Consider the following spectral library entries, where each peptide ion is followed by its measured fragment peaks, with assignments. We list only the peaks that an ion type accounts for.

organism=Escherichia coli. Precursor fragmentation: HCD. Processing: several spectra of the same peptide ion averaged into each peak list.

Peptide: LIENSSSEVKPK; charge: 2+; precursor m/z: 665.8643
102.0554 | 4 imm(E)
129.1024 | 31 y1-H2O
130.0864 | 7 y1-NH3
147.1128 | 14 y1
199.1806 | 100 a2
202.0825 | 3 internal-NS
215.1391 | 4 internal-IE-CO
226.0823 | 6 internal-EN-H2O
226.1550 | 7 y2-H2O
227.1755 | 36 b2
228.1737 | 5 internal-VK
243.1340 | 5 internal-IE
244.0930 | 6 internal-EN
244.1656 | 35 y2
304.1142 | 4 internal-SSE
356.2177 | 5 b3
372.2605 | 16 y3
403.1826 | 3 internal-SSEV
471.3292 | 6 y4
687.4040 | 7 y6
774.4355 | 11 y7
861.4687 | 12 y8
862.4579 | 5 y8 isotope
958.4757 | 18 y9-NH3
975.5110 | 18 y9
1086.5399 | 7 y10-H2O
1087.5319 | 8 y10-H2O isotope
1104.5537 | 35 y10
Estimated probability: 99%

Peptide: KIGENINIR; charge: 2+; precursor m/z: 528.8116
84.0450 | 8 imm(E-H2O)
84.0814 | 100 imm(K-NH3)
86.0970 | 53 imm(L/I)
87.0558 | 14 imm(N)
101.1078 | 10 a1
102.0554 | 10 imm(E)
112.0873 | 3 imm(R-NH3)
158.0924 | 9 y1-NH3
175.1189 | 52 y1
214.1910 | 4 a2
224.1756 | 4 b2-H2O
225.1592 | 3 b2-NH3
242.1860 | 5 b2
271.1763 | 18 y2-NH3
288.2027 | 5 y2
520.2983 | 4 precursor-NH3 2+
629.3742 | 8 y5
758.4140 | 2 y6
815.4365 | 44 y7
928.5207 | 13 y8
Estimated probability: 99%